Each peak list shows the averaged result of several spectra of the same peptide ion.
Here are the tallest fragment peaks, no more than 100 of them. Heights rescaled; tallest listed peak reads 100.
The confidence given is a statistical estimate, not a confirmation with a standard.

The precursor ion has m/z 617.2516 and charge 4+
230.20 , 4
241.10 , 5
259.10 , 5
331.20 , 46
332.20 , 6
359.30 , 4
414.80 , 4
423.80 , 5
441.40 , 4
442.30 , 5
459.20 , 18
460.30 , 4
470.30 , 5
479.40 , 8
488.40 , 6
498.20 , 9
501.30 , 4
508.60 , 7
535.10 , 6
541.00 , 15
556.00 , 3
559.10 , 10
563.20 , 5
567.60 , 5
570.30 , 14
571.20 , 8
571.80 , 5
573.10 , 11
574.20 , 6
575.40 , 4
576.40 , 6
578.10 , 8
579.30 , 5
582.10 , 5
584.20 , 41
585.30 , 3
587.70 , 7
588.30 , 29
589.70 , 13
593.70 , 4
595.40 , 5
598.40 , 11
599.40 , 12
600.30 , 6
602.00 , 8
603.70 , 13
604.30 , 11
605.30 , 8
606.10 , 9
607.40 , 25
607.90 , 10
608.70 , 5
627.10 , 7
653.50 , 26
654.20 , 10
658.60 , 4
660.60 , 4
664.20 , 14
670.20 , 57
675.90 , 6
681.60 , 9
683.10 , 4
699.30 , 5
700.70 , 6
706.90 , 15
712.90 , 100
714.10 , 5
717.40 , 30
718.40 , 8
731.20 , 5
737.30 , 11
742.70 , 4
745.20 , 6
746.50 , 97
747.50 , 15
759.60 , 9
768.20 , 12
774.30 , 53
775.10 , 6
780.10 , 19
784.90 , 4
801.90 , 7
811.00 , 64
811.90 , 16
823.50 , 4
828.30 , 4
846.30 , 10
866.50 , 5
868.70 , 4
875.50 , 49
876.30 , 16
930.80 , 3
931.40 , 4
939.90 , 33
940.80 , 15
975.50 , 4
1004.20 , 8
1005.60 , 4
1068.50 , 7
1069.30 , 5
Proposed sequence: KAGEDDDEREC(+57.02)GEEEEEQPSK (high)
Modified residues: carbamidomethylation on C11
Calculated monoisotopic mass: 2464.9772 Da
Order taken from the database: A2-D5, E8-C11, P19-K21
What each peak is: [(712.90, "b18(3+)"), (746.50, "b13(2+)"), (811.00, "b14(2+)"), (670.20, "b17(3+)"), (875.50, "b15(2+)"), (331.20, "y3"), (584.20, "b15(3+)"), (939.90, "b16(2+)"), (717.40, "y6"), (588.30, "y5"), (653.50, "b11(2+)"), (780.10, "y20(3+)"), (459.20, "y4"), (541.00, "b14(3+)"), (570.30, "y5-H2O"), (737.30, "b13-H2O(2+) or y18(3+)"), (846.30, "y7"), (681.60, "b12(2+)"), (498.20, "b13(3+)"), (718.40, "y6 isotope"), (731.20, "b7"), (501.30, "b5"), (460.30, "y4 isotope"), (975.50, "y8")]

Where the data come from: Material from Rattus norvegicus was analysed. Ion dissociation was performed by CID. MS2 resolution: low (0.5 m/z tolerance).